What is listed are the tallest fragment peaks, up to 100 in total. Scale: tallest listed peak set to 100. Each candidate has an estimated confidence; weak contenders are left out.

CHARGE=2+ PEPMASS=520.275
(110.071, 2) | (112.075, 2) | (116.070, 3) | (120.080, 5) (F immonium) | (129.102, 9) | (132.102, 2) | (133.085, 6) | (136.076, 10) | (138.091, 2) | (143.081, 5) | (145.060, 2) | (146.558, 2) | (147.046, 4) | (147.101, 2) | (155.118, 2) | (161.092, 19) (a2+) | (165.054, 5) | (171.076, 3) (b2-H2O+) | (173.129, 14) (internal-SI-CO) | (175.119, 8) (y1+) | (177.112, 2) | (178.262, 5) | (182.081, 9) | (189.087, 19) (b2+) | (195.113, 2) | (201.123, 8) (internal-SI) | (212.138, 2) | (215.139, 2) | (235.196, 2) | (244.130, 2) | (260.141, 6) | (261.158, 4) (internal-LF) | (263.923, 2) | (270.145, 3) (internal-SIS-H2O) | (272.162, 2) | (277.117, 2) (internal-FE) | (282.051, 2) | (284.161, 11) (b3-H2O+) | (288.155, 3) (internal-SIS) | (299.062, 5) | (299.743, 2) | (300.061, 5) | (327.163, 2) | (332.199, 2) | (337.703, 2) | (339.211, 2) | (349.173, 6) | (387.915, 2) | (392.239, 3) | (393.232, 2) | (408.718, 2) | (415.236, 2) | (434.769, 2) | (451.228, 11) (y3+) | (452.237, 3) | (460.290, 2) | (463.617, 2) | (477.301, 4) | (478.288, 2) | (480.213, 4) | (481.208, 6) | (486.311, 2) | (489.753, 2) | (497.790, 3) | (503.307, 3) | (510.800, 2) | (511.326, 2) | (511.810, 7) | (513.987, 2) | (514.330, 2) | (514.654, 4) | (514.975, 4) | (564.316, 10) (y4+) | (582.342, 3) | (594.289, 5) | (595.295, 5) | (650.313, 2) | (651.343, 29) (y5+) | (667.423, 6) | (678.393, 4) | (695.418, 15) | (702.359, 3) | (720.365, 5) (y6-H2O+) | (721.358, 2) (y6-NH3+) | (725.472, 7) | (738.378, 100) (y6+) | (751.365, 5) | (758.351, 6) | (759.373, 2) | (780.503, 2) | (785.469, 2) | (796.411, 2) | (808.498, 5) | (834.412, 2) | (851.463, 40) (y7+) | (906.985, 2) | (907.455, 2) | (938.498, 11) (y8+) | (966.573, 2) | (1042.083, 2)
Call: TSISSLFER
Estimated probability: 0.99
Lower-ranked matches: none close
PTMs: none | Elemental formula: C45H74N12O16 | Backbone bonds with an ion: 7 of 8 | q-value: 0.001

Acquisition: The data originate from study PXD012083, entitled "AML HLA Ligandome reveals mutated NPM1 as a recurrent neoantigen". Sample from Homo sapiens. Digestion: none; peptides measured without protease treatment. The peptide ions were fragmented by HCD.